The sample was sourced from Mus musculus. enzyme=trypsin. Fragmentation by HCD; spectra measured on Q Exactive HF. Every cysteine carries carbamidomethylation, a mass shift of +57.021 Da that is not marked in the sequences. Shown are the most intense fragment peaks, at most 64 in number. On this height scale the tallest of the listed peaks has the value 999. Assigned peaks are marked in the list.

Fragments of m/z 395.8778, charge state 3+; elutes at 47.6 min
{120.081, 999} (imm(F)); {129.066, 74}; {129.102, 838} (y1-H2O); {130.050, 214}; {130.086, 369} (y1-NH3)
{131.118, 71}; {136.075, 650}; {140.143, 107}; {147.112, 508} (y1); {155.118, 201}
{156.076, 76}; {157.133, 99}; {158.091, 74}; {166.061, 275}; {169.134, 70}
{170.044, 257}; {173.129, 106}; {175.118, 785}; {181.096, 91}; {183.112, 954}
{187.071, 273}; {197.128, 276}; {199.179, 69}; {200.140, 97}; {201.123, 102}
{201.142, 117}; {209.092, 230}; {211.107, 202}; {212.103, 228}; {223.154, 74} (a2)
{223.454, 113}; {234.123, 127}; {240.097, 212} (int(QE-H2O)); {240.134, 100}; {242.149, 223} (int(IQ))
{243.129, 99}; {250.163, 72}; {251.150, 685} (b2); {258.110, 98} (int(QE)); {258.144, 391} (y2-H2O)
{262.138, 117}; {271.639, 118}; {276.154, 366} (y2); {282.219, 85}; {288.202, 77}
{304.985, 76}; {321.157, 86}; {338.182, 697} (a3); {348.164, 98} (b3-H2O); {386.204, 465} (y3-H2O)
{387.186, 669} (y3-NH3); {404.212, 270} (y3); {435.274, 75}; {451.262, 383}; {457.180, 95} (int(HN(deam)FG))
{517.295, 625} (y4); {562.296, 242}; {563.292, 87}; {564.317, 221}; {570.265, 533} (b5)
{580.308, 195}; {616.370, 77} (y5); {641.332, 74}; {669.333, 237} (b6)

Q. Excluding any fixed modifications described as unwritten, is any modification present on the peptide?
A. Yes, the peptide is modified: deamidation on N3.

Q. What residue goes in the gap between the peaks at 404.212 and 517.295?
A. That is a gap of 113.083, so it matches leucine or isoleucine (L/I) (residue mass 113.084).

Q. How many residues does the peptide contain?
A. 10 residues long.

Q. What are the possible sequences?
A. IHN(deam)FGVIQEK
Posterior probability: 90%